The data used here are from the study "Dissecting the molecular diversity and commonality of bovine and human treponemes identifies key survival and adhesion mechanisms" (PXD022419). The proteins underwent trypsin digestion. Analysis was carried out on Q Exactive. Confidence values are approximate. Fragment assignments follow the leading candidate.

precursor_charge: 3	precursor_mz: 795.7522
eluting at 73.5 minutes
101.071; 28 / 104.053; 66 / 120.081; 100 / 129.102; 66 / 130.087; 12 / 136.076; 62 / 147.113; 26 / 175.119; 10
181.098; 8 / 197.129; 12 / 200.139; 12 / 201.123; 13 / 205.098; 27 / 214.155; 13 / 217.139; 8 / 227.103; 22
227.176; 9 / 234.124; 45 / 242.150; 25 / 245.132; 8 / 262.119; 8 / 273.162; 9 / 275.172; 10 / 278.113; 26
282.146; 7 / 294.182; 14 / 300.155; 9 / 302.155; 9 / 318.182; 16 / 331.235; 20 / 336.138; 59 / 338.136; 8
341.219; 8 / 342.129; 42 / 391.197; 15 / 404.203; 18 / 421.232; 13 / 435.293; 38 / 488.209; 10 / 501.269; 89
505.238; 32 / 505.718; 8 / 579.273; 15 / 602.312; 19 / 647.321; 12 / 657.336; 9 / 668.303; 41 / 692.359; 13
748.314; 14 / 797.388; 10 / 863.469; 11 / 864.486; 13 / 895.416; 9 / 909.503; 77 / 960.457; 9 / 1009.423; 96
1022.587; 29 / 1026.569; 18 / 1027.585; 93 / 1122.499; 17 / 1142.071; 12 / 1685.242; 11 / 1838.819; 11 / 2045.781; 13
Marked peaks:
- 101.071: imm Q
- 120.081: imm F
- 129.102: y1-H2O
- 130.087: y1-NH3
- 136.076: imm Y
- 147.113: y1
- 200.139: y2-H2O
- 201.123: y2-NH3
- 234.124: a2
- 262.119: b2
- 331.235: y3
- 341.219: internal-NLL
- 342.129: internal-PED
- 391.197: internal-FKD
- 488.209: b4-NH3
- 505.238: b4
- 668.303: b5
- 909.503: y8
- 1009.423: b8
- 1022.587: y9
- 1122.499: b9
Leading candidate: NFKDYPEDILQISTYNLLAK (confidence 90%)
Modified residues: none
Chemical formula: C110H169N25O34
Calculated monoisotopic mass: 2384.2264 Da
Intensity explained: 48%
Cleavages seen: 9 of 19
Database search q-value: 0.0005
From protein: ABC transporter permease (FUT82_12470, A0AAE6M8R2)
Measured neutral mass: 2384.235 Da